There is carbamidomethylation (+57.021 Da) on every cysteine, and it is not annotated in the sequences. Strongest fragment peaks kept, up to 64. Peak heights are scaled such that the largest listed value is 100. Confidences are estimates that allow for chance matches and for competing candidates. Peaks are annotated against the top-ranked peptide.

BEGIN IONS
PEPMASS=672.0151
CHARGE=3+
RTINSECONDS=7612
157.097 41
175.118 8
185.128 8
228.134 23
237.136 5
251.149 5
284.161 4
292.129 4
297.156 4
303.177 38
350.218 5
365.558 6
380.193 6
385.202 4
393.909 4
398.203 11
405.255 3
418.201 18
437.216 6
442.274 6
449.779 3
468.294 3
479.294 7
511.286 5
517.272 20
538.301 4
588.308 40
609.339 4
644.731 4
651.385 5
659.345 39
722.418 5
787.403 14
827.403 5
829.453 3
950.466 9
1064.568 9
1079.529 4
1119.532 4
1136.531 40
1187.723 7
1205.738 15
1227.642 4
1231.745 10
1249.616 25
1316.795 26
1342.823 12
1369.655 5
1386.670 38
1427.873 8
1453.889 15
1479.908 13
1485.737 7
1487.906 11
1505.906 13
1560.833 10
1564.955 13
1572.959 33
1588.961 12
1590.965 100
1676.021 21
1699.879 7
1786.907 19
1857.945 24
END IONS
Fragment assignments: 157.097 (b1), 175.118 (y1), 228.134 (b2), 237.136 (internal VH), 251.149 (internal HL), 292.129 (internal YQ), 297.156 (b3-H2O), 303.177 (y3), 350.218 (internal LVH), 385.202 (y8-H2O^2), 398.203 (b4-H2O), 418.201 (y4), 437.216 (internal HLGE), 511.286 (b5-H2O), 517.272 (y5), 588.308 (y6), 659.345 (y7), 787.403 (y8), 950.466 (y9), 1064.568 (b10), 1136.531 (y11), 1227.642 (b11), 1249.616 (y12), 1369.655 (y13-NH3), 1386.670 (y13), 1485.737 (y14), 1699.879 (y16), 1786.907 (y17), 1857.945 (y18)
Plausible peptides:
  [+43.0058]-LASTLVHLGEYQAAVDGAR, good
Modified residues: carbamylation on the N-terminus
Molecular formula: C87H140N26O29
Calculated monoisotopic mass: 2013.0280 Da
Error: -2.2 ppm
Backbone bonds with an ion: 15 of 18

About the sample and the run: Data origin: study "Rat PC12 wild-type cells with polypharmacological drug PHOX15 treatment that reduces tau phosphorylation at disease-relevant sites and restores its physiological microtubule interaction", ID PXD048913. The origin of the sample is Rattus norvegicus. The proteins underwent trypsin digestion. For these measurements the instrument was Q Exactive.